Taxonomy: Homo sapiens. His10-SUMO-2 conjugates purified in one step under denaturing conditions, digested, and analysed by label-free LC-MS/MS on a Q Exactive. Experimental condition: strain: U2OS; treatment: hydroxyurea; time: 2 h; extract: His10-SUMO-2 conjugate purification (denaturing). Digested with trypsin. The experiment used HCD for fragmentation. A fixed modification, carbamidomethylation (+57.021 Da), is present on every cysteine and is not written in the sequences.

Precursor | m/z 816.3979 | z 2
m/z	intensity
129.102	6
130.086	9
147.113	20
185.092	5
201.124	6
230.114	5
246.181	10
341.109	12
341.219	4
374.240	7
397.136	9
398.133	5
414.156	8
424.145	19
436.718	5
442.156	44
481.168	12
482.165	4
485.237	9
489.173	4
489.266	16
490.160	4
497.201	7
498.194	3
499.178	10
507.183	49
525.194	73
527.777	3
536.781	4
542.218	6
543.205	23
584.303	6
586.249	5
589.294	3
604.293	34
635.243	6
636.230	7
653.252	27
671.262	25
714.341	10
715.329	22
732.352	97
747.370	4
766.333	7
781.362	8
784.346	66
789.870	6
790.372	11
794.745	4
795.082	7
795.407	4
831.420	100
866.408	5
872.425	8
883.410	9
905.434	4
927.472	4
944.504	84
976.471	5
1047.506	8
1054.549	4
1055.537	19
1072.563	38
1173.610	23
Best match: QDNTTQLVQDDQVK
Match probability: 99%
Other possibilities: none
Mods: none
Calculated monoisotopic mass: 1630.7798 Da
Mass error: +0.9 ppm
Intensity explained: 66%
Cleavages seen: 10 of 13
Source protein: AT-rich interactive domain-containing protein 4A (ARID4A, P29374)
Organism: Homo sapiens
Measured neutral mass: 1630.781 Da
Residues whose order the peaks leave open: Q1-T4
Identified fragments:
147.113: y1
246.181: y2
374.240: y3
489.266: y4
604.293: y5
732.352: y6
831.420: y7
944.504: y8
1072.563: y9
536.781: y9 2+
1173.610: y10
129.102: y1-H2O
130.086: y1-NH3
714.341: y6-H2O
715.329: y6-NH3
927.472: y8-NH3
1054.549: y9-H2O
1055.537: y9-NH3
527.777: y9-H2O 2+
341.109: b3-NH3
442.156: b4-NH3
542.218: b5-H2O
543.205: b5-NH3
671.262: b6-NH3
784.346: b7-NH3
883.410: b8-NH3
230.114: internal TQ
341.219: internal QLV